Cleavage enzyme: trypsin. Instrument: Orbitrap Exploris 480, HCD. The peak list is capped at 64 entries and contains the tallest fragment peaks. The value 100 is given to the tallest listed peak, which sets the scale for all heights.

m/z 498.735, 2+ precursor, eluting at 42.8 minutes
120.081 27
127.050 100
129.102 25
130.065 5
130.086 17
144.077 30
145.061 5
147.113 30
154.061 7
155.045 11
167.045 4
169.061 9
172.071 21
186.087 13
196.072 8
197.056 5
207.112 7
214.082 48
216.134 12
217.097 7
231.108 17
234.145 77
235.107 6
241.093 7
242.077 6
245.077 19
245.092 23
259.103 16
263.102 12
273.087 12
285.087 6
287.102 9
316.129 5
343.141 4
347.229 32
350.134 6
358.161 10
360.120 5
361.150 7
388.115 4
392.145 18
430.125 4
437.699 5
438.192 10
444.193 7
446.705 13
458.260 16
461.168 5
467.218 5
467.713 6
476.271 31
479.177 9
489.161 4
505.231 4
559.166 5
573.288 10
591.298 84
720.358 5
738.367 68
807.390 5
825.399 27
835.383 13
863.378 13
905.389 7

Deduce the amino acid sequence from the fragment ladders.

Precursor: m/z 498.735; charge: 2+; neutral mass: 995.455 Da.

Start at 19.018 (water plus a proton) and follow the y series from the C-terminus:
y1 147.113: +128.095 = K
y2 234.145: +87.032 = S
y3 347.229: +113.084 = L/I
y4 476.271: +129.042 = E
y5 591.298: +115.027 = D
y6 738.367: +147.069 = F
y7 825.399: +87.032 = S
MH+ exceeds the last y ion by 171.06, corresponding to N with the terminal +57.02

For the b series, read from the N-terminus and start from a proton (1.007):
b1 172.071: +171.064 = N with the terminal +57.02
b2 259.103: +87.032 = S

The assignment is [+57.0215]-NSFDELSK, and calculation gives its mass as 995.456 Da. Note that the steps do not separate L from I.

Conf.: strong, 85%
Fragment matches: [(120.081, "immonium F"), (129.102, "y1-H2O"), (130.086, "y1-NH3"), (144.077, "a1"), (147.113, "y1"), (172.071, "b1"), (207.112, "internal-SF-CO"), (216.134, "y2-H2O"), (217.097, "internal-SF-H2O"), (231.108, "a2"), (234.145, "y2"), (235.107, "internal-SF"), (241.093, "b2-H2O"), (242.077, "b2-NH3"), (245.077, "internal-DE"), (259.103, "b2"), (263.102, "internal-FD"), (347.229, "y3"), (350.134, "internal-SFD"), (358.161, "internal-DEL"), (392.145, "internal-FDE"), (458.260, "y4-H2O"), (476.271, "y4"), (479.177, "internal-SFDE"), (505.231, "internal-FDEL"), (573.288, "y5-H2O"), (591.298, "y5"), (720.358, "y6-H2O"), (738.367, "y6"), (807.390, "y7-H2O"), (825.399, "y7")]